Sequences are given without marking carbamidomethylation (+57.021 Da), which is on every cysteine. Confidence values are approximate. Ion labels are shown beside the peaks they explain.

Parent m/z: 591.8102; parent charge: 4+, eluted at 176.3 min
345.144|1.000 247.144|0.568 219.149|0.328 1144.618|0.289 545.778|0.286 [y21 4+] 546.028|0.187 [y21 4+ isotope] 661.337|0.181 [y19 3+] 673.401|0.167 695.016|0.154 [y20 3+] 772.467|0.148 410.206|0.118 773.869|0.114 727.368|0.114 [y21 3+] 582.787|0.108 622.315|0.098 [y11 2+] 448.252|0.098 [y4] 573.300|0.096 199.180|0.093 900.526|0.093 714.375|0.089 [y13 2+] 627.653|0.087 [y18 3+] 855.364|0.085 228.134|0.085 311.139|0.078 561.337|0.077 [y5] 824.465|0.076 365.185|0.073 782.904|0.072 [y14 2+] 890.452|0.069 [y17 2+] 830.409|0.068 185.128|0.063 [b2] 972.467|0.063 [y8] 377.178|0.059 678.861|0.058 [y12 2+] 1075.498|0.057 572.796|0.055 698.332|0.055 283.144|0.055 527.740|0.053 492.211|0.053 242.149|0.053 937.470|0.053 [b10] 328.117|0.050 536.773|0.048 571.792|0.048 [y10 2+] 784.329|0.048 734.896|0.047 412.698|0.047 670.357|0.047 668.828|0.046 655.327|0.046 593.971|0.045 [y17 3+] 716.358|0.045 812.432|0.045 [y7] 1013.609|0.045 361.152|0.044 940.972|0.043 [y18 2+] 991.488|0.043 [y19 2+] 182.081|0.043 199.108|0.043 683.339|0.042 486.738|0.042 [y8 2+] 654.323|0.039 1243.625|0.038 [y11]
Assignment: ALPTTTGSAHALTAVCNHISSVR [0.99]
Formula: C99H166N32O33S
Theoretical neutral mass: 2363.2016 Da
Error: +4.3 ppm
Intensity explained: 30%
Backbone bonds with an ion: 14 of 22
Stretches of unproven order: A1-L2, G7-A9, A14-V15, N17-H18, S20-R23

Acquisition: Sample species: Homo sapiens. Sample details: material: cell lysate tryptic digest; method: 1D RP UHPLC-MS/MS, 600 min gradient. The data were collected using HCD fragmentation.